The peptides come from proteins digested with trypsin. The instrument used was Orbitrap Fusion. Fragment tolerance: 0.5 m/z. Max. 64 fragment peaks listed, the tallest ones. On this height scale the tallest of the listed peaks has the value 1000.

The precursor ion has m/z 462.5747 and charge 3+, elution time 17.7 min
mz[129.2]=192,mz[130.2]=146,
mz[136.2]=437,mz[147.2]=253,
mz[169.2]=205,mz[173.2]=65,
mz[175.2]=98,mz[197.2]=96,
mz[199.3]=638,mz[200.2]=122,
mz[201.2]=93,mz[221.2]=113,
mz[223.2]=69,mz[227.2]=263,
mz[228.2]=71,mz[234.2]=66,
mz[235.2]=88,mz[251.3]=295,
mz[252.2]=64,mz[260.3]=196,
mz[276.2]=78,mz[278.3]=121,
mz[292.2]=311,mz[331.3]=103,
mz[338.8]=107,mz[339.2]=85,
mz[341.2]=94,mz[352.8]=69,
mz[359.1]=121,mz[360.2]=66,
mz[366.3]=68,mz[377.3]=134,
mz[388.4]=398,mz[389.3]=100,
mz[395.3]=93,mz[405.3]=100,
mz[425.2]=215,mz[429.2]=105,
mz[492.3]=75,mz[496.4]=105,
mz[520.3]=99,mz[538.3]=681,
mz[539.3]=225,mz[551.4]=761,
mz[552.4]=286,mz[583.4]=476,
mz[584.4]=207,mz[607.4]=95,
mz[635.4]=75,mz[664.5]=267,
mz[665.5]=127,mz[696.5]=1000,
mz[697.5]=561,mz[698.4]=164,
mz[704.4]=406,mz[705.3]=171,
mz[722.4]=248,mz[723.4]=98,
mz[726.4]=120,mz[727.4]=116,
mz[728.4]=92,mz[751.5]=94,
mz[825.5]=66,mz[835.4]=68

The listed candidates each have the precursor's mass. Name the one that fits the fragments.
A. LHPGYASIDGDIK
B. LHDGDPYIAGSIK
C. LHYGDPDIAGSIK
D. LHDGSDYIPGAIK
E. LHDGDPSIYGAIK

Which one? E, LHDGDPSIYGAIK. The matched b and y ions number 6 for A, 10 for B, 5 for C, 7 for D and 16 for E.

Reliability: 99%
Matched peaks: 129.2 is y1-H2O; 136.2 is Y immonium; 147.2 is y1; 223.2 is a2; 234.2 is b2-NH3; 251.3 is b2; 260.3 is y2; 276.2 is y5++; 331.3 is y3; 352.8 is b7-H2O++; 366.3 is b3; 388.4 is y4; 389.3 is y4 13C; 395.3 is a4; 405.3 is b4-H2O; 425.2 is y12+++ or y8++; 520.3 is b5-H2O; 538.3 is b5; 539.3 is b5 13C; 551.4 is y5; 552.4 is y5 13C; 635.4 is b6; 664.5 is y6; 665.5 is y6 13C; 704.4 is b7-H2O; 705.3 is b7-H2O 13C; 722.4 is b7; 723.4 is b7 13C; 751.5 is y7; 835.4 is b8